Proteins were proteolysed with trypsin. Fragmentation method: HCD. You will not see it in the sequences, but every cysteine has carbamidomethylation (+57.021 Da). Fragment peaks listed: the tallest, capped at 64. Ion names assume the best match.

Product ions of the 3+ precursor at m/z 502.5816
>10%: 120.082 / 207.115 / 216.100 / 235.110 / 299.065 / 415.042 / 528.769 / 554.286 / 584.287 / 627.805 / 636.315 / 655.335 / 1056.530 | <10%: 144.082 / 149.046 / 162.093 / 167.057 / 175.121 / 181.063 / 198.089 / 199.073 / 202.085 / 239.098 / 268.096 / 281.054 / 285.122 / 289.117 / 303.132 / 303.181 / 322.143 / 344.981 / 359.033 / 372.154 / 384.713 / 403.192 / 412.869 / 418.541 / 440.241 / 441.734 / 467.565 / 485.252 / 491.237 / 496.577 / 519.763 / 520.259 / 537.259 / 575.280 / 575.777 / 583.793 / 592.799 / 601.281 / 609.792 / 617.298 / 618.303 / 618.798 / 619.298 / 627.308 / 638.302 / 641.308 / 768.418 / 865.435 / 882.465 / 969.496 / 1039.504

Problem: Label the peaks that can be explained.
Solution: 175.12: y1 +R, 303.18: y2 +Q, 440.24: y3 +H, 882.47: y7, 441.73: y7++, 969.50: y8 +S, 485.25: y8++, 1056.53: y9 +S, 528.77: y9++, 592.80: y10++ +Q, 636.32: y11++ +S, 235.11: b2 +SF, 322.14: b3 +S, 865.44: y7-NH3, 1039.50: y9-NH3, 519.76: y9-H2O++, 520.26: y9-NH3++, 583.79: y10-H2O++, 584.29: y10-NH3++, 627.31: y11-H2O++, 627.81: y11-NH3++, 207.12: a2, 496.58: prec-H2O+++, 120.08: immonium F

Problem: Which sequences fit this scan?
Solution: SFSQSSSLIQ[+0.9840]HQR - 90%